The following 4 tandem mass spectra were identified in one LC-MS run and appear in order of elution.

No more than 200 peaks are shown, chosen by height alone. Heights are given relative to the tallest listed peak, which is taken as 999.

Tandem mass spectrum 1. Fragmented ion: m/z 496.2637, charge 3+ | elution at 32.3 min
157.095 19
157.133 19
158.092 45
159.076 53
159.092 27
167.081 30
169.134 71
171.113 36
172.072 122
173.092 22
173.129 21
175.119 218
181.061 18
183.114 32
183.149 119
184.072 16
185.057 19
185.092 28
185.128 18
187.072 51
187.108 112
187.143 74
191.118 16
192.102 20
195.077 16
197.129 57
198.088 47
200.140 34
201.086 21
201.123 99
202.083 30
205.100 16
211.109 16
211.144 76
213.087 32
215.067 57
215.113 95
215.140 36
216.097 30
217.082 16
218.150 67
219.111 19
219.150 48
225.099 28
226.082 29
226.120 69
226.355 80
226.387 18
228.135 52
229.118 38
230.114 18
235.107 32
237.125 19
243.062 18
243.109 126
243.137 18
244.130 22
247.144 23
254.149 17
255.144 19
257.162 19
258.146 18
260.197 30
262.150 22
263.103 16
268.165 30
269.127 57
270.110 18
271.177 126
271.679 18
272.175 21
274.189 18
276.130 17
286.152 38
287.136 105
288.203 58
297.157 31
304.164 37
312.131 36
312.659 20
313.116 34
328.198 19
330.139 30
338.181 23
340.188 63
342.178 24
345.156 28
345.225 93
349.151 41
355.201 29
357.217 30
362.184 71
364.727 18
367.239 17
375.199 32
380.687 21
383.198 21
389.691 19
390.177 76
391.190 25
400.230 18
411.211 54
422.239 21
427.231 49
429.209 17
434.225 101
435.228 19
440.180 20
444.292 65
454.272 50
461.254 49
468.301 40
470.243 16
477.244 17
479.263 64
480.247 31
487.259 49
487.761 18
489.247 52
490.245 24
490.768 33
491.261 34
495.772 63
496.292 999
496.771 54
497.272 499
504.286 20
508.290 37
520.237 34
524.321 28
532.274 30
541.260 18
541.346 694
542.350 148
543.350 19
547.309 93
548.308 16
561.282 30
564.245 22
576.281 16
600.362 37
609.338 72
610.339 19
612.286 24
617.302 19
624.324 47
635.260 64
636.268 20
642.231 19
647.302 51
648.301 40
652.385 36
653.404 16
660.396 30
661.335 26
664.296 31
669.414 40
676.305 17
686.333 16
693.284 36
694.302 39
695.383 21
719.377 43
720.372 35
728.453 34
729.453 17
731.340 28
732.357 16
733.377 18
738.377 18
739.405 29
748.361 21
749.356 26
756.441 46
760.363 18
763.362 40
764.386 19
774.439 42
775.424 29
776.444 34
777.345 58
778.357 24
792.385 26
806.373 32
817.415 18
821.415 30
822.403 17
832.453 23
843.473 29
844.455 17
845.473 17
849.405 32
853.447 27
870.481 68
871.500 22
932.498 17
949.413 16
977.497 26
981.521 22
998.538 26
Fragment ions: 175.119 -> y1, 274.189 -> y2, 345.225 -> y3, 444.292 -> y4, 541.346 -> y5, 271.177 -> y5(2+), 756.441 -> y7, 870.481 -> y8, 998.538 -> y9, 172.072 -> b3, 243.109 -> b4, 390.177 -> b5, 489.247 -> b6, 617.302 -> b7, 158.092 -> y1-17, 257.162 -> y2-17, 328.198 -> y3-17, 524.321 -> y5-17, 652.385 -> y6-17, 739.405 -> y7-17, 853.447 -> y8-17, 427.231 -> y8-17(2+), 981.521 -> y9-17, 490.768 -> y9-18(2+), 491.261 -> y9-17(2+), 225.099 -> b4-18, 215.113 -> a4, 362.184 -> a5, 461.254 -> a6, 268.165 -> PVA internal, 312.131 -> QNS-18 internal, 330.139 -> QNS internal, 342.178 -> VQN internal, 429.209 -> VQNS internal, 271.679 -> y5(2+)+i, 542.350 -> y5+i, 543.350 -> y5+2i
Peptide: GGGAFVQNSQPVAVR
Est. probability: 99%
Chemical formula: C64H103N21O20 | Monoisotopic mass: 1485.7688 Da | Cleavages seen: 11 of 14 | Taxon: Homo sapiens

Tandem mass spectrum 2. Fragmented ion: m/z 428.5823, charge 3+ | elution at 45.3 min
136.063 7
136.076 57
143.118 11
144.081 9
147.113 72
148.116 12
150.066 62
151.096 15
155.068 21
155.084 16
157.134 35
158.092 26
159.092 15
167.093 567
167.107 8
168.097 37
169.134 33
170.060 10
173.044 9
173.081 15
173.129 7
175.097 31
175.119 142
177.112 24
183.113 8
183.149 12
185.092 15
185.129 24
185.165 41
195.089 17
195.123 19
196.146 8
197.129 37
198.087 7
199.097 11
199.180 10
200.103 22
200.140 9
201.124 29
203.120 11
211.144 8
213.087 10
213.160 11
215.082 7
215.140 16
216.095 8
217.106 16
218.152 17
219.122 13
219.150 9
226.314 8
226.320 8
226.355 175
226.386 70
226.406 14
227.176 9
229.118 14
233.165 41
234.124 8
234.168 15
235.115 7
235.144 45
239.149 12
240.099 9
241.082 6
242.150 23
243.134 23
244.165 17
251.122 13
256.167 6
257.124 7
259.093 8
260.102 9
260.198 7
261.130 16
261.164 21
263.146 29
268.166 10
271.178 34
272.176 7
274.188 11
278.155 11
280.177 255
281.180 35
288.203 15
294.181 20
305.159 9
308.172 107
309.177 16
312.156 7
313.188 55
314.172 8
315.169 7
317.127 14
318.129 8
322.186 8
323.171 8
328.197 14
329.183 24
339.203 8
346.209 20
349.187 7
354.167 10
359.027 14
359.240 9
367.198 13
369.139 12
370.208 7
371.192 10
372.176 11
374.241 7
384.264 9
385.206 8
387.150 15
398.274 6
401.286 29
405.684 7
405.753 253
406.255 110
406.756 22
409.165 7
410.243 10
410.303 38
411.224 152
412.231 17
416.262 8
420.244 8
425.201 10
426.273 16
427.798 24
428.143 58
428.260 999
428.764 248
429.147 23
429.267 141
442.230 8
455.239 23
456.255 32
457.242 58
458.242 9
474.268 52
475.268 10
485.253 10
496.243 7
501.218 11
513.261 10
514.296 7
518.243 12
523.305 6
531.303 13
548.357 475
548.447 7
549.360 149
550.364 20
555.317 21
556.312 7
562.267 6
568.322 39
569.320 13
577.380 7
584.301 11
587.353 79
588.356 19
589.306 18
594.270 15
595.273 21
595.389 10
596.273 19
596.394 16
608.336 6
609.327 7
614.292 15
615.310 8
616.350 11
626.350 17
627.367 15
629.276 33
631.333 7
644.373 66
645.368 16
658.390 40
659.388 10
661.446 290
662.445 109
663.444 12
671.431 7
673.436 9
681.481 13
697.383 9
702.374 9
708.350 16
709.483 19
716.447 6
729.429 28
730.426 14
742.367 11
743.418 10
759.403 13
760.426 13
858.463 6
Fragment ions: 147.113 -> y1, 218.152 -> y2, 346.209 -> y3, 474.268 -> y4, 587.353 -> y5, 294.181 -> y5(2+), 658.390 -> y6, 729.429 -> y7, 858.463 -> y8, 185.129 -> b2, 313.188 -> b3, 426.273 -> b4, 555.317 -> b5, 626.350 -> b6, 697.383 -> b7, 200.140 -> y2-18, 201.124 -> y2-17, 328.197 -> y3-18, 329.183 -> y3-17, 456.255 -> y4-18, 457.242 -> y4-17, 608.336 -> b6-18, 609.327 -> b6-17, 157.134 -> a2, 148.116 -> y1+i, 458.242 -> y4-17+i, 475.268 -> y4+i, 588.356 -> y5+i, 659.388 -> y6+i, 730.426 -> y7+i
Peptide: LAQLEAALQQAK
Est. probability: 90%
Chemical formula: C56H98N16O18 | Monoisotopic mass: 1282.7245 Da | Cleavages seen: 10 of 11 | Taxon: Homo sapiens

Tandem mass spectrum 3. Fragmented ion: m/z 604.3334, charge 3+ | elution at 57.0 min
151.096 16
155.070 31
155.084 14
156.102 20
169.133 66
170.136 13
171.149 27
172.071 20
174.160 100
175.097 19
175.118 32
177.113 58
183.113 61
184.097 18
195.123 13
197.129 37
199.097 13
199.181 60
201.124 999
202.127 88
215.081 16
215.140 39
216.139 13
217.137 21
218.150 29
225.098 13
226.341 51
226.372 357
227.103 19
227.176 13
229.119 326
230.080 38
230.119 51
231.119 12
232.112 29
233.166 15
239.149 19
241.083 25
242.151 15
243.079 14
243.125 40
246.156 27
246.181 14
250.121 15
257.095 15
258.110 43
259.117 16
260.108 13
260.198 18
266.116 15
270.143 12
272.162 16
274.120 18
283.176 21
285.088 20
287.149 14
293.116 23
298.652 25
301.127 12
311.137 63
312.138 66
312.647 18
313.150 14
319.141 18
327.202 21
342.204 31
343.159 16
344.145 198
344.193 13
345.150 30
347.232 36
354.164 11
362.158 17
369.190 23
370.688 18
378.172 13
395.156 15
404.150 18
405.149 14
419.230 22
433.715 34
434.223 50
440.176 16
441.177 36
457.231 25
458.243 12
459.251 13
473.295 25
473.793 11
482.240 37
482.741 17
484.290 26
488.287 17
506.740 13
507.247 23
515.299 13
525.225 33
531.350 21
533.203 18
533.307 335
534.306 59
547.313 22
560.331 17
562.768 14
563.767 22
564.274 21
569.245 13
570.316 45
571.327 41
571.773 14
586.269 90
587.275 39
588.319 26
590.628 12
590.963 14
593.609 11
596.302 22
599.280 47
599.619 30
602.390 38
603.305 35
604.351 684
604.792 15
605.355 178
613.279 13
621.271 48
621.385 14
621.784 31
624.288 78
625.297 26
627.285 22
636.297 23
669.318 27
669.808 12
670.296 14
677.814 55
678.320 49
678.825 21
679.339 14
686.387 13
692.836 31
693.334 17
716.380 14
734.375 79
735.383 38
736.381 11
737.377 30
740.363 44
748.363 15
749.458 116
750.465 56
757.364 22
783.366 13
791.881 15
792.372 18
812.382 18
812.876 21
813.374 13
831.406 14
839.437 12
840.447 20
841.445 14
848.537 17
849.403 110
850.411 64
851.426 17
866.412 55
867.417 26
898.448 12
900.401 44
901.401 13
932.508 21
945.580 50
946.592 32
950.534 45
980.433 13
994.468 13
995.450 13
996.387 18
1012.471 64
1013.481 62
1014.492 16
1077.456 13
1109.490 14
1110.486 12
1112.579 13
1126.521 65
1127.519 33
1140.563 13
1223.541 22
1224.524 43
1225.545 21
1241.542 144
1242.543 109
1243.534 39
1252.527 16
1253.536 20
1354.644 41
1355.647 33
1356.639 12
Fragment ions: 260.198 -> y2, 531.350 -> y5, 602.390 -> y6, 749.458 -> y7, 848.537 -> y8, 945.580 -> y9, 473.295 -> y9(2+), 225.098 -> b2, 362.158 -> b3, 525.225 -> b4, 624.288 -> b5, 312.647 -> b5(2+), 737.377 -> b6, 369.190 -> b6(2+), 866.412 -> b7, 433.715 -> b7(2+), 482.240 -> b8(2+), 344.145 -> b3-18, 596.302 -> b10-18(2+), 313.150 -> b5(2+)+i, 345.150 -> b3-18+i, 473.793 -> y9(2+)+i, 482.741 -> b8(2+)+i, 625.297 -> b5+i, 750.465 -> y7+i, 867.417 -> b7+i
Peptide: SHHYVLEPVFASALLK
Est. probability: 90%
Chemical formula: C86H131N21O22 | Monoisotopic mass: 1809.9778 Da | Cleavages seen: 11 of 15 | Taxon: Homo sapiens

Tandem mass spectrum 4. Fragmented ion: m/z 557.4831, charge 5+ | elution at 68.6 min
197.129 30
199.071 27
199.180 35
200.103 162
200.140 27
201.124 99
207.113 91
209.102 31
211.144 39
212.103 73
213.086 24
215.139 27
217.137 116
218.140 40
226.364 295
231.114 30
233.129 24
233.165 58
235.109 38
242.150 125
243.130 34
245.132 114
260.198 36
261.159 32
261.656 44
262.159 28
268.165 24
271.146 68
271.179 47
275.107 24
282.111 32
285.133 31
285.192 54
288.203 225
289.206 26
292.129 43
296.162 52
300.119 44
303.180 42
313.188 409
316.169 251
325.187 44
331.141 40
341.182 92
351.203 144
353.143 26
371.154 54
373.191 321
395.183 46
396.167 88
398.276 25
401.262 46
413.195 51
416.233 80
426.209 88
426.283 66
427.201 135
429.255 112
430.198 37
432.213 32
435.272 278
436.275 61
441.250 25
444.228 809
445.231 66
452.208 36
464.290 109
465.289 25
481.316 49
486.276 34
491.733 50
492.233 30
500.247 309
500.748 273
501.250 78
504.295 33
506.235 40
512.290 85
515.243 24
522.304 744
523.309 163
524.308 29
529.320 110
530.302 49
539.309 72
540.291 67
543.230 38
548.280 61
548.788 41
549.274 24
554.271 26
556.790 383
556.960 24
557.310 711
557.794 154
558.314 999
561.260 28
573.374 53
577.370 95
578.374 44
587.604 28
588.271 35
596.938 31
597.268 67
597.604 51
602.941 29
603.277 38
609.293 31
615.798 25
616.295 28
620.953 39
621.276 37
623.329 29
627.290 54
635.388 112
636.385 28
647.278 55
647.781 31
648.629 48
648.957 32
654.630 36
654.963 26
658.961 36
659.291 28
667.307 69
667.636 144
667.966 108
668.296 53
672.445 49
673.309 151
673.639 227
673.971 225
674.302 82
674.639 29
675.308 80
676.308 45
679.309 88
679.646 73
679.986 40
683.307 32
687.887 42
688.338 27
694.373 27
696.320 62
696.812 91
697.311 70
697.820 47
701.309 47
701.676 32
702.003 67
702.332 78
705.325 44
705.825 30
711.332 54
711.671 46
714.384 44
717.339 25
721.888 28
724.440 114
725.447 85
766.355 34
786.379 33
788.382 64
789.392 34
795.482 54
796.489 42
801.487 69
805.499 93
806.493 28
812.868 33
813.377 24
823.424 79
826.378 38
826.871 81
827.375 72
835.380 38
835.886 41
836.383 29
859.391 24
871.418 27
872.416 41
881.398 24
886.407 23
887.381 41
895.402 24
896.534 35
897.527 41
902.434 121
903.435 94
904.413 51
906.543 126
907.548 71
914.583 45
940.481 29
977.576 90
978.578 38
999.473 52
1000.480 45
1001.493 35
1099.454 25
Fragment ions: 288.203 -> y2, 435.272 -> y3, 522.304 -> y4, 261.656 -> y4(2+), 635.388 -> y5, 805.499 -> y7, 906.543 -> y8, 977.576 -> y9, 687.887 -> y12(2+), 413.195 -> b3, 904.413 -> b7, 705.325 -> b12(2+), 835.380 -> b14(2+), 602.941 -> b15(3+), 679.309 -> b18(3+), 271.179 -> y2-17, 504.295 -> y4-18, 395.183 -> b3-18, 396.167 -> b3-17, 543.230 -> b4-17, 701.309 -> b6-17, 886.407 -> b7-18, 887.381 -> b7-17, 1099.454 -> b9-17, 647.278 -> b11-17(2+), 696.320 -> b12-18(2+), 696.812 -> b12-17(2+), 826.378 -> b14-18(2+), 826.871 -> b14-17(2+), 895.402 -> b15-17(2+), 506.235 -> PDHGV internal, 627.290 -> PYHATG internal, 262.159 -> y4(2+)+i, 289.206 -> y2+i, 436.275 -> y3+i, 523.309 -> y4+i, 524.308 -> y4+2i, 603.277 -> b15(3+)+i, 636.385 -> y5+i, 647.781 -> b11-17(2+)+i, 679.646 -> b18(3+)+i, 679.986 -> b18(3+)+2i, 697.311 -> b12-17(2+)+i, 705.825 -> b12(2+)+i, 827.375 -> b14-17(2+)+i, 835.886 -> b14(2+)+i, 836.383 -> b14(2+)+2i, 907.548 -> y8+i, 978.578 -> y9+i
Peptide: QFHFTGWPDHGVPYHATGLLSFIR
Est. probability: 99%
Chemical formula: C133H183N35O32 | Monoisotopic mass: 2782.3768 Da | Cleavages seen: 12 of 23 | Taxon: Homo sapiens

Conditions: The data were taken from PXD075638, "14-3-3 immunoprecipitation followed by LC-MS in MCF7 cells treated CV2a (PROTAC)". Species of origin: Homo sapiens. Sample conditions: strain: MCF7; material: cells; extract: pan-14-3-3 immunoprecipitation. Peptides were produced with trypsin as the protease. Which instrument and fragmentation? Orbitrap Exploris 480 and HCD.